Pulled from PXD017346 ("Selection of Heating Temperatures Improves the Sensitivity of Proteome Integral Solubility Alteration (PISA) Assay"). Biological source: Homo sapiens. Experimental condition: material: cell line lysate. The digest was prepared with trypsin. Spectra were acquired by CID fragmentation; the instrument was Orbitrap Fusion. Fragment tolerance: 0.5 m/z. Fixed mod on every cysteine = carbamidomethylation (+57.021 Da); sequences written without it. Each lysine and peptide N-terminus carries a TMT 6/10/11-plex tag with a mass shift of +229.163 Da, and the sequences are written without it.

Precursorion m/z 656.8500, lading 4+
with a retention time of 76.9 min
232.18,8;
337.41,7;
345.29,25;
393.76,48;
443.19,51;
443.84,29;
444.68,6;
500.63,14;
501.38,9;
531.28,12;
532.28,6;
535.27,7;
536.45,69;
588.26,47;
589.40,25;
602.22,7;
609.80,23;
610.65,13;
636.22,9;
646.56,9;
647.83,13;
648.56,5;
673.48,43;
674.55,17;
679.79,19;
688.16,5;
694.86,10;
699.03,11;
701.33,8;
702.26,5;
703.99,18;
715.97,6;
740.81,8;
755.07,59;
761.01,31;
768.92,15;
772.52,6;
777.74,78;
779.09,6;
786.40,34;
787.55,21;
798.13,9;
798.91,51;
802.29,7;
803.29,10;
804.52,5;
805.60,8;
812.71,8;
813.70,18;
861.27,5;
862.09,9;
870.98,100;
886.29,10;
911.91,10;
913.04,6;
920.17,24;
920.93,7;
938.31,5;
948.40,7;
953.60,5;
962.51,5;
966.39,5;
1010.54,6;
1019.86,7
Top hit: SDAVALVDAFDFQDVTLGSVLGR 0.99
Share of listed intensity explained: 45%
Bond coverage: 14 of 22
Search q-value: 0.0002
Source protein: Peroxisomal acyl-coenzyme A oxidase 1 (ACOX1, Q15067)
Organism: Homo sapiens
Measured neutral mass: 2623.371 Da
What each peak is: 232.18 is y2 | 345.29 is y3 | 393.76 is b6 2+ | 531.28 is y5 | 536.45 is b9 2+ | 588.26 is y6 | 602.22 is b4 | 646.56 is y12 2+ | 673.48 is b5 | 674.55 is b5 13C | 694.86 is y13-H2O 2+ | 701.33 is y7 | 703.99 is y13 2+ | 740.81 is b12 2+ | 777.74 is y14 2+ | 786.40 is b6 | 787.55 is b6 13C | 802.29 is y8 | 812.71 is y15 2+ | 911.91 is b15 2+ | 920.17 is y17 2+ | 953.60 is b16-H2O 2+ | 962.51 is b16 2+